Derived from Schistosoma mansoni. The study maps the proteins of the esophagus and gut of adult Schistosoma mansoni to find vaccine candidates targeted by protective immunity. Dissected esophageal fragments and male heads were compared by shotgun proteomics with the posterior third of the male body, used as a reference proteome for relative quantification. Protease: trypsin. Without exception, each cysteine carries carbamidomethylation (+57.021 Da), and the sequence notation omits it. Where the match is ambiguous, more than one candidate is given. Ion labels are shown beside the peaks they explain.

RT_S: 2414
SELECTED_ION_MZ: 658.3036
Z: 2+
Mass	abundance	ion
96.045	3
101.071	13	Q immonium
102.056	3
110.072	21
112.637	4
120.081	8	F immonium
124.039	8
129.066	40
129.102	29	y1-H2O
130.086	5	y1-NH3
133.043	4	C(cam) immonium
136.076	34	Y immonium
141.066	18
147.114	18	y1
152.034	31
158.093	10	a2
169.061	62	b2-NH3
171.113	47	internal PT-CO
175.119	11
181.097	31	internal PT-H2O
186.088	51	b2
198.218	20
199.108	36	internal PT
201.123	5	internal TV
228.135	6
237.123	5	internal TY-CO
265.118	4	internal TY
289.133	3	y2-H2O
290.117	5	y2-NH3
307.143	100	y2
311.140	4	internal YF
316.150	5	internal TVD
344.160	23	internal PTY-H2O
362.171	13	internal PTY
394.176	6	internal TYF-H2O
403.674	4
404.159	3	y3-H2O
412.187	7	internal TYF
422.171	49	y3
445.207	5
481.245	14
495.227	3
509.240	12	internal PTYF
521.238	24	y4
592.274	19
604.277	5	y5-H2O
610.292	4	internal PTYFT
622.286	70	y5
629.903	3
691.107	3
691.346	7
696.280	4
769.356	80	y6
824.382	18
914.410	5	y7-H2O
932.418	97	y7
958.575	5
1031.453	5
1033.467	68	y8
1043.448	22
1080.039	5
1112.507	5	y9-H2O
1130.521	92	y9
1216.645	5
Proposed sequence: GQPTYFTVDCK (0.99)
PTMs: only the fixed ones; Error: +0.9 ppm; Bond coverage: 9 of 10; Order not fixed by the main ion series: G1-Q2